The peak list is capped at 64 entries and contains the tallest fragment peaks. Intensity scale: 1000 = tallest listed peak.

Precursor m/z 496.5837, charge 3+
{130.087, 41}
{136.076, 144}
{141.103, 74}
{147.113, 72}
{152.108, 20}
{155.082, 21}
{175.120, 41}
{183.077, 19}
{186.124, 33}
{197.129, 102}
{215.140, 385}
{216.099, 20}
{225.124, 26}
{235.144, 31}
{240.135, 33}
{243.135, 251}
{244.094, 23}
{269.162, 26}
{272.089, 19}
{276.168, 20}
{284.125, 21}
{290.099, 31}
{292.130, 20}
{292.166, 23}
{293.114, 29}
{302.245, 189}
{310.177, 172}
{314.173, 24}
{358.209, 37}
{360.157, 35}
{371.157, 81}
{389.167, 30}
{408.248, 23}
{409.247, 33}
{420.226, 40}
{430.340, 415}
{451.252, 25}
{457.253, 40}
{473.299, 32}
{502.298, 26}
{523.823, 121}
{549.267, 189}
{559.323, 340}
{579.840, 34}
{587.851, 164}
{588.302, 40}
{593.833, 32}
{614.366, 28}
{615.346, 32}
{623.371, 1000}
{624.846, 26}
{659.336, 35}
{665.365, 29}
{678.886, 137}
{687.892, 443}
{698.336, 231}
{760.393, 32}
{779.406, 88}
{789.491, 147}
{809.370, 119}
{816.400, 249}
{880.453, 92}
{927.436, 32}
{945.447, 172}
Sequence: [Carbamidomethyl]-KAYELQSDSVYK
Confidence: 0.80
Next best: K[Carbamidomethyl]AYELQSDSVYK 0.10
From protein: Nebulin (Neb, A0A571BF58)
Location: 4098-4109
Species: Mus musculus
Neutral mass: 1486.729 Da
Identified fragments, taking the likeliest candidate:
| m/z | ion |
|---|---|
| 147.113 | y1 +K |
| 310.177 | y2 +Y |
| 409.247 | y3 +V |
| 698.336 | y6 +SDS |
| 186.124 | b1 +[Carbamidomethyl]-K |
| 420.226 | b3 +AY |
| 549.267 | b4 +E |
| 130.087 | y1-17 |
| 292.166 | y2-18 |
| 809.370 | y7-17 |
| 240.135 | b2-17 |
| 136.076 | imm(Y) |

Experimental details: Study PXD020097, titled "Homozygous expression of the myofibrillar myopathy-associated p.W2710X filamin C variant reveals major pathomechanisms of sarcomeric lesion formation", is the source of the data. The analysed material came from Mus musculus. The sample: material: soleus muscle fiber sarcoplasm, laser-microdissected; extract: tryptic digest. Digest: trypsin. The instrument was Q Exactive.